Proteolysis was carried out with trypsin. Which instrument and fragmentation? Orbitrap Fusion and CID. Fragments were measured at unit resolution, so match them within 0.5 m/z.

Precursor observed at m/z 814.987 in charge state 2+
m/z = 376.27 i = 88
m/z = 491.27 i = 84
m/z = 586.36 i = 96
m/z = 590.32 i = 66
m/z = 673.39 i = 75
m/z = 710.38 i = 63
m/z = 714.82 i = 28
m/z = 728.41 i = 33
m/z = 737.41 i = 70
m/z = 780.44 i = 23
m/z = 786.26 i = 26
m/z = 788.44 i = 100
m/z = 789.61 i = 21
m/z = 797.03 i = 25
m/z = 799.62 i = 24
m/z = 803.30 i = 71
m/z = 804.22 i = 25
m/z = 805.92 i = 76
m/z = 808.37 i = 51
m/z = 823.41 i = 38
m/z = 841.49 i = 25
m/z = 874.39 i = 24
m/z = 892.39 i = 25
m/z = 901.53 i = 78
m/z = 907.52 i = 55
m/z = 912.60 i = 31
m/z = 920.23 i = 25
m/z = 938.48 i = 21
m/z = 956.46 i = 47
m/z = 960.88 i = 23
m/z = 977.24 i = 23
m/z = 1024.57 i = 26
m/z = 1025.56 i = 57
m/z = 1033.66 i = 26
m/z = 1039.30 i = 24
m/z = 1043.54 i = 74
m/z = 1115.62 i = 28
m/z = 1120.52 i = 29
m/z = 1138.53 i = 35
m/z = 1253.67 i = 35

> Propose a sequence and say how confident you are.
TLADLTLLDSPIK[+229.1629] [very high, 99%]

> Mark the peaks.
376.27 (y1); 586.36 (y3); 673.39 (y4); 710.38 (b7-H2O); 728.41 (b7); 788.44 (y5); 789.61 (y5 M+1); 805.92 (precursor-H2O++); 841.49 (b8); 901.53 (y6); 938.48 (b9-H2O); 956.46 (b9); 1025.56 (b10-H2O); 1043.54 (b10); 1115.62 (y8); 1253.67 (b12)

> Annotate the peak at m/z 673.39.
m/z 673.39 represents y4, namely the last 4 residues (SPIK), charge 1+.

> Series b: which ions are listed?
b7, b8, b9, b10 and b12.